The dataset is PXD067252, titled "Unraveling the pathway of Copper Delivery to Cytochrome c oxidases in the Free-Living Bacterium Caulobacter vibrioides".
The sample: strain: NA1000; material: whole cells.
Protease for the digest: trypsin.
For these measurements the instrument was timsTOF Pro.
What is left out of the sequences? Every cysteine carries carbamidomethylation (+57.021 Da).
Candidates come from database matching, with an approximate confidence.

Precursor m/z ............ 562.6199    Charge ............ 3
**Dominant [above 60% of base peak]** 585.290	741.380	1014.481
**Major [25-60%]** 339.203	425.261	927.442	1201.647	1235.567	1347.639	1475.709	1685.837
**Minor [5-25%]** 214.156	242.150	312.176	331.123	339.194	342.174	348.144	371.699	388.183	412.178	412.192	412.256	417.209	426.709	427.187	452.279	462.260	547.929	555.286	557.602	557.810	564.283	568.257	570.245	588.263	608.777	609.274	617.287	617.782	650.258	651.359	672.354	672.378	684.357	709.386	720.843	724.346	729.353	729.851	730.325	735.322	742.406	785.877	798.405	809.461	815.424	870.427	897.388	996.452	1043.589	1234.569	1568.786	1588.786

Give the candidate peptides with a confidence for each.
PLQLGYSGEGVCLHR
Estimated probability: 99%
Close rivals: none in contention

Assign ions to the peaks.
214.16 -> LQ-CO internal | 242.15 -> LQ internal | 312.18 -> y2+ | 331.12 -> SGEG internal | 339.20 -> b3+ | 412.26 -> LQLG internal | 425.26 -> y3+ | 426.71 -> y7-H2O++ | 452.28 -> b4+ | 568.26 -> y4-NH3+ | 585.29 -> y4+ | 608.78 -> y11-H2O++ | 609.27 -> y11-NH3++ | 617.78 -> y11++ | 672.38 -> b6+ | 684.36 -> y5+ | 724.35 -> y6-NH3+ | 729.35 -> y13-H2O++ | 729.85 -> y13-NH3++ | 741.38 -> y6+ | 798.41 -> b8-H2O+ | 870.43 -> y7+ | 927.44 -> y8+ | 996.45 -> y9-H2O+ | 1014.48 -> y9+ | 1234.57 -> y11+ | 1347.64 -> y12+ | 1475.71 -> y13+ | 1588.79 -> y14+ | 1685.84 -> prec+

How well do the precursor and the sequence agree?
Theory gives m/z 562.6191; the error is then +1.4 ppm.

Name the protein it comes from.
Myo-inositol-hexaphosphate 3-phosphohydrolase (CCNA_01353, A0A0H3C7P7), residues 129 to 143.